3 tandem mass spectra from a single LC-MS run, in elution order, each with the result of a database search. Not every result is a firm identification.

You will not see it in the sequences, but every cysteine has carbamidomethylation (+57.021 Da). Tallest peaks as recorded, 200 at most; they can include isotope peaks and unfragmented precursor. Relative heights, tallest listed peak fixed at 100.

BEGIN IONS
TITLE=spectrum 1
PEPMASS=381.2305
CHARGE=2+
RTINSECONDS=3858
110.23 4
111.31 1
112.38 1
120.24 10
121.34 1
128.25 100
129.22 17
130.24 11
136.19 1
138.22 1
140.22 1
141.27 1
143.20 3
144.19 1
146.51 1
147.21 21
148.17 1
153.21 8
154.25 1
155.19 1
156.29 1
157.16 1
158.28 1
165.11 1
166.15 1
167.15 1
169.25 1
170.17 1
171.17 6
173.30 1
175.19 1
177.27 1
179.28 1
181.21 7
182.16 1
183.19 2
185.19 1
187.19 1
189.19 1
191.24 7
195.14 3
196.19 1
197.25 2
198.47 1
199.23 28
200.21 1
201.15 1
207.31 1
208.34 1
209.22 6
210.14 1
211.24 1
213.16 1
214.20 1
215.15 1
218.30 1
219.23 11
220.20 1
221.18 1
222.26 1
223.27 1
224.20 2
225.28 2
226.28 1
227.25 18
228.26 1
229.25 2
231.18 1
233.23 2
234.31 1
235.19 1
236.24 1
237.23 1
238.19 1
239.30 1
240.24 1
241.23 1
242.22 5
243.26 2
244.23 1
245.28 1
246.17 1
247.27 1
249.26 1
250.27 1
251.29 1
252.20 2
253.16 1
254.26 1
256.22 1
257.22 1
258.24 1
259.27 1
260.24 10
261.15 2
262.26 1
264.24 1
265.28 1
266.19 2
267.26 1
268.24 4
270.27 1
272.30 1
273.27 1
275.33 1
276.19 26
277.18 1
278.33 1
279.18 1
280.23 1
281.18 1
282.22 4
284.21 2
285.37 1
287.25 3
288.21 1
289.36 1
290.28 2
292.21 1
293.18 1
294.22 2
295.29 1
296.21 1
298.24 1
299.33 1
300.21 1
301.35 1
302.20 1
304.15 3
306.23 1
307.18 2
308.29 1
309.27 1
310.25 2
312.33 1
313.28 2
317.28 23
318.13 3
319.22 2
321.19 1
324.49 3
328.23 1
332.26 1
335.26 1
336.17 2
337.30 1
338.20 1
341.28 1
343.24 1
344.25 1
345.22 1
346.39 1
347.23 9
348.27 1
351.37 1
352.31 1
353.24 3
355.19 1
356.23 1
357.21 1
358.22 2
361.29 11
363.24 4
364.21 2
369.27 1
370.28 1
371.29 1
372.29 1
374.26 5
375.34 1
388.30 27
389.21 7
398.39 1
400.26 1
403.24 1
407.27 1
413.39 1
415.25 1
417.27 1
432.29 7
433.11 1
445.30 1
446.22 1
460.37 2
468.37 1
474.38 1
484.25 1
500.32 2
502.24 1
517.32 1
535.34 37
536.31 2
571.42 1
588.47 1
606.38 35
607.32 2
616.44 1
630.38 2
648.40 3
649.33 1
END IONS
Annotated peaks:
  147.21 y1 +K
  260.24 y2 +L
  317.28 y3 +G
  388.30 y4 +A
  535.34 y5 +F
  268.24 y5++
  606.38 y6 +A
  227.25 b2 +[Acetyl]-LA
  374.26 b3 +F
  242.22 y2-H2O
  209.22 b2-H2O
  128.25 a1
  199.23 a2
  120.24 F immonium
  375.34 b3 isotope
  389.21 y4 isotope
  536.31 y5 isotope
  607.32 y6 isotope
Candidates:
* [Acetyl]-LAFAGLK	medium, 75%
* [Acetyl]-LAFAGIK	very low, 10%

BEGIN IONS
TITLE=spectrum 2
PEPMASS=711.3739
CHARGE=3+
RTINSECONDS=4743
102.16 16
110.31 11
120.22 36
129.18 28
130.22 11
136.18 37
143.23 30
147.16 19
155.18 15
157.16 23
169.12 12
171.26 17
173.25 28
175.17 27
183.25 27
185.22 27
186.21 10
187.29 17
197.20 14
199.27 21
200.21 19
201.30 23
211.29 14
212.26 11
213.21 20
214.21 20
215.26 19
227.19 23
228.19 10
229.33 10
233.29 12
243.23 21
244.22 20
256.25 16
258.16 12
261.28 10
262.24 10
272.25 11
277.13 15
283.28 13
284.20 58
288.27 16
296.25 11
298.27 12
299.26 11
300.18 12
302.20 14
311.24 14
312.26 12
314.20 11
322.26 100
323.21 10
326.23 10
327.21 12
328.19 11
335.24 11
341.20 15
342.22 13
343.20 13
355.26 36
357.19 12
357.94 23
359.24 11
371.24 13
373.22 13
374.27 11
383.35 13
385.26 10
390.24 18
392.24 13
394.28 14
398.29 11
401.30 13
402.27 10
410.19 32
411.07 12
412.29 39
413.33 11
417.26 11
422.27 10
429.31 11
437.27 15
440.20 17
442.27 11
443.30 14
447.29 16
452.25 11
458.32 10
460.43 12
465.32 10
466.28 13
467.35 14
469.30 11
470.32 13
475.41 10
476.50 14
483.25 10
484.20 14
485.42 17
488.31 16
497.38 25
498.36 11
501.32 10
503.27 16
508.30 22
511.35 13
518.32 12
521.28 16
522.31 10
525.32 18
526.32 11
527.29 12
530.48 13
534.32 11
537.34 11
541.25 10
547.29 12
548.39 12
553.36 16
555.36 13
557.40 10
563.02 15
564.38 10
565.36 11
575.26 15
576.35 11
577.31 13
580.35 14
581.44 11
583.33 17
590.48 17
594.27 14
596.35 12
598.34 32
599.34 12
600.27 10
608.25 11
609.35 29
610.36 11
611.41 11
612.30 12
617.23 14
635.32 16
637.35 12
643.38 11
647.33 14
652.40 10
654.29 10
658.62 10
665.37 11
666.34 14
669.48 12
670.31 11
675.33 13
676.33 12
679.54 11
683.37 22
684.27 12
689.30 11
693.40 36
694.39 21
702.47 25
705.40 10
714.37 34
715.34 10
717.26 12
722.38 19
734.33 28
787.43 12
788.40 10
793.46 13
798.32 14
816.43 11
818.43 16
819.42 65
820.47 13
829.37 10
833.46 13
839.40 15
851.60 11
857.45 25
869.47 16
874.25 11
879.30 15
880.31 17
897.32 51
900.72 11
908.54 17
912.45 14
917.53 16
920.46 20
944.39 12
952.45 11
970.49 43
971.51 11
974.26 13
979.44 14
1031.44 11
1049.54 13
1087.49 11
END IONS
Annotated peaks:
  175.17 y1 +R
  322.26 y2 +F
  437.27 y3 +N[Deamidated]
  508.30 y4 +A
  609.35 y5 +T
  722.38 y6 +I
  819.42 y7 +P
  410.19 y7++
  920.46 y8 +T
  1049.54 y9 +E
  816.43 y15++
  302.20 b3 +GLM
  373.22 b4 +A
  501.32 b5 +K
  598.34 b6 +P
  857.45 b9 +DGS
  970.49 b10 +I
  284.20 b3-H2O
  355.26 b4-H2O
  580.35 b6-H2O
  120.22 F immonium
  599.34 b6 isotope
  610.36 y5 isotope
  820.47 y7 isotope
  971.51 b10 isotope
Candidates:
* GLMAKPDGSIIETPITAN[Deamidated]FR	high, 99%
Explained intensity: 21%
Order taken from the database: G1-M3, D7-S9

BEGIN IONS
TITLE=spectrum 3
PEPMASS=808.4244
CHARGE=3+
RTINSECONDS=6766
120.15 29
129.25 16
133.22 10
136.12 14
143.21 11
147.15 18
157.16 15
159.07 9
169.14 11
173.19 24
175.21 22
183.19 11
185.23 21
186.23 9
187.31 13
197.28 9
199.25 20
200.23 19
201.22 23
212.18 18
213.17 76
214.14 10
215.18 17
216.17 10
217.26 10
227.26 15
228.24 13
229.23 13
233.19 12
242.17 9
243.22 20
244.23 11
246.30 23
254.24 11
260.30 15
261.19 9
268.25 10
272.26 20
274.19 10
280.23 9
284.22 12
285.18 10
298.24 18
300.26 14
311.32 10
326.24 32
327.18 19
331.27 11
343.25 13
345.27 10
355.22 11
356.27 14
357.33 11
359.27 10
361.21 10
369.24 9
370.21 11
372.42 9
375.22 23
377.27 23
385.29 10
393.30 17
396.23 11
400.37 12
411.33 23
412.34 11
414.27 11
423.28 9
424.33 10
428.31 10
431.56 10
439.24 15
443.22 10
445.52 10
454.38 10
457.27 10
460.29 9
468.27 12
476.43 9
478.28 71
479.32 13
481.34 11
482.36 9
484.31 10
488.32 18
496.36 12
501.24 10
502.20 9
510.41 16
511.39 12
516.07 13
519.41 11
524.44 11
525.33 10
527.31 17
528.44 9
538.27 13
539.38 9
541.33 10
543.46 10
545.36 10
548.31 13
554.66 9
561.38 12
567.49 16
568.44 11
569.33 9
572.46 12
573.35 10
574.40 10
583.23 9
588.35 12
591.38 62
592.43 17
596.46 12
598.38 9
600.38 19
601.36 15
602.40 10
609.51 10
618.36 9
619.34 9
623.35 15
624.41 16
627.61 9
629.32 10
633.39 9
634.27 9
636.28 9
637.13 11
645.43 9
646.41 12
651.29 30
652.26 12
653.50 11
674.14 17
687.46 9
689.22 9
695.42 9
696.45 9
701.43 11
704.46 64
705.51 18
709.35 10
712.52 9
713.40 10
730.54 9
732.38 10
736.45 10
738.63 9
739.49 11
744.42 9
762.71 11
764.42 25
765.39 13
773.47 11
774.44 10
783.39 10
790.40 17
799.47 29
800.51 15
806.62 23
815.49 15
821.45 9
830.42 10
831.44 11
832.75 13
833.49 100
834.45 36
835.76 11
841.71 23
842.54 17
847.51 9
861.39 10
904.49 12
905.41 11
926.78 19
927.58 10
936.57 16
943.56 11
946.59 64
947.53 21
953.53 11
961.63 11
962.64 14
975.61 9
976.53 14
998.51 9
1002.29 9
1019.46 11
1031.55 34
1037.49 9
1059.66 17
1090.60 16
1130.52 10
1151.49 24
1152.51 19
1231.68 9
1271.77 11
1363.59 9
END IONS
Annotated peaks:
  175.21 y1 +R
  377.27 y3 +MA
  478.28 y4 +T
  591.38 y5 +L
  704.46 y6 +L
  833.49 y7 +E
  946.59 y8 +I
  1059.66 y9 +L
  1271.77 y11 +PD
  375.22 b3 +YPN
  538.27 b4 +Y
  651.29 b5 +I
  326.24 b5++
  764.42 b6 +L
  821.45 b7 +G
  936.57 b8 +D
  1037.49 b9 +T
  1151.49 b10 +N
  1363.59 b12 +PD
  359.27 y3-H2O
  633.39 b5-H2O
  233.19 a2
  136.12 Y immonium
  479.32 y4 isotope
  592.43 y5 isotope
  652.26 b5 isotope
  705.51 y6 isotope
  765.39 b6 isotope
  834.45 y7 isotope
  947.53 y8 isotope
  1152.51 b10 isotope
Candidates:
* YPNYILGDTNPDLIELLTMAR with an M+1 precursor	medium, 80%
* YPNYILGDTN[Deamidated]PDLIELLTMAR	very low, 10%

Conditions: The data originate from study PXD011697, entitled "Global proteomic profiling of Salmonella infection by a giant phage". Sample: Salmonella phage SPN3US. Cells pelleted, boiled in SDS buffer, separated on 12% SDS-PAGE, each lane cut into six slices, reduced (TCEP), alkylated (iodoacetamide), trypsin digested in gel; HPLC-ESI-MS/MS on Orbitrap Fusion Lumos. Experimental condition: material: cells; medium: M9CA medium with glucose. The digestion used trypsin. Recorded on Orbitrap Fusion Lumos. The fragment scans are low resolution (about ±0.5 m/z).